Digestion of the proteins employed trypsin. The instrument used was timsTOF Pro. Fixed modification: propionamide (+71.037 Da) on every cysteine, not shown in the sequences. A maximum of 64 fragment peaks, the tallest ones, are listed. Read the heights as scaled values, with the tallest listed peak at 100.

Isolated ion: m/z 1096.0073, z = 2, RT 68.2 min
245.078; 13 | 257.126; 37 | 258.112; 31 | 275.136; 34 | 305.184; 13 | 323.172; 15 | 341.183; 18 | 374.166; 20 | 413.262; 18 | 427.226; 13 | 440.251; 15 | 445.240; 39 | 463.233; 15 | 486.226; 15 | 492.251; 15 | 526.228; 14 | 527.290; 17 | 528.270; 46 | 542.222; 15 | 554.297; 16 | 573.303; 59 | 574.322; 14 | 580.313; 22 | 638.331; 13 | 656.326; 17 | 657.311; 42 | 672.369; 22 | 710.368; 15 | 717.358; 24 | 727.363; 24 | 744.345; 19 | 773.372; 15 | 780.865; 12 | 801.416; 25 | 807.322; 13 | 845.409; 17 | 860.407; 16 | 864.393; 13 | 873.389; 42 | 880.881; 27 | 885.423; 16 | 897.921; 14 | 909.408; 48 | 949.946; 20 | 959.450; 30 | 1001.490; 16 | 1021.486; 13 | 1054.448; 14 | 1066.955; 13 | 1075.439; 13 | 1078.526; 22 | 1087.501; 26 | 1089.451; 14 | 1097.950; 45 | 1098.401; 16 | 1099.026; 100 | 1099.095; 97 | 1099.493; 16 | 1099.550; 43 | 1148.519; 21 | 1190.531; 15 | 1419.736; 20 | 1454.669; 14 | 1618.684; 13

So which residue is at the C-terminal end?
Glutamine, i.e. Q.

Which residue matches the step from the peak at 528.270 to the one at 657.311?
Measured gap 129.041 versus residue mass 129.043: a match to glutamate (E).

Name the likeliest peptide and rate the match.
VAEDLESEGLM[+15.9949]AEEVQAVQQ
Estimated confidence: 99%

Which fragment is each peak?
275.14 y2 +QQ, 445.24 y4 +AV, 573.30 y5 +Q, 672.37 y6 +V, 801.42 y7 +E, 1001.49 y9 +AE, 1148.52 y10 +M[+15.9949], 528.27 b5, 657.31 b6 +E, 744.35 b7 +S, 873.39 b8 +E, 1190.53 b11 +GLM[+15.9949], 257.13 y2-H2O, 258.11 y2-NH3, 1087.50 precursor-NH3(2+)